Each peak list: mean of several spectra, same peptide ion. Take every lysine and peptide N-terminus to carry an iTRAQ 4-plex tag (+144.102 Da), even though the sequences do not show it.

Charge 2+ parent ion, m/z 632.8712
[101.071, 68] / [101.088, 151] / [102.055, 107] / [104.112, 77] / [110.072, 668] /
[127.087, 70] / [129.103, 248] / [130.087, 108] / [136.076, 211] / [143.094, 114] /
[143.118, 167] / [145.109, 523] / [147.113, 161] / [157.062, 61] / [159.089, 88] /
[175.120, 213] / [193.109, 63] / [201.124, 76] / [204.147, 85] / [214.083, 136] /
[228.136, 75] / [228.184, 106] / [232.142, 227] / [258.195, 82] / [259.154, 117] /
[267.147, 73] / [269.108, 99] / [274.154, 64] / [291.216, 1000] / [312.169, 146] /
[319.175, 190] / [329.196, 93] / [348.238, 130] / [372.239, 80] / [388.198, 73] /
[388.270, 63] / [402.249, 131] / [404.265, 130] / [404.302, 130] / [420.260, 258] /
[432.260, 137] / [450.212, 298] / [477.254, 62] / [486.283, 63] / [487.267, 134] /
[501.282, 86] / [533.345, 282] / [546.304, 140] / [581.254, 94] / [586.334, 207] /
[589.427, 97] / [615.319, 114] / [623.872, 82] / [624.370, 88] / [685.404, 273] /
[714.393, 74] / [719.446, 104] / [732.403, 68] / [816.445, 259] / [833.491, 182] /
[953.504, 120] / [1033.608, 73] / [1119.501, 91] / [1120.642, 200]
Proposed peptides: {"SSINSVLEK": "99%"}
Modifications: only the fixed ones
Cleavages seen: 7 of 8
Stretches of unproven order: S5-V6
Peak annotations:
* 102.055 = immonium E
* 145.109 = whole tag
* 204.147 = a1
* 232.142 = b1
* 291.216 = y1
* 319.175 = b2
* 402.249 = y2-H2O
* 404.265 = a3
* 420.260 = y2
* 432.260 = b3
* 533.345 = y3
* 546.304 = b4
* 615.319 = b5-H2O
* 623.872 = p-H2O²⁺
* 624.370 = p-H2O²⁺ iso1
* 714.393 = b6-H2O
* 719.446 = y5
* 732.403 = b6
* 833.491 = y6
* 1033.608 = y8

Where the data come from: The sample derives from Plasmodium falciparum. Precursors were fragmented using HCD.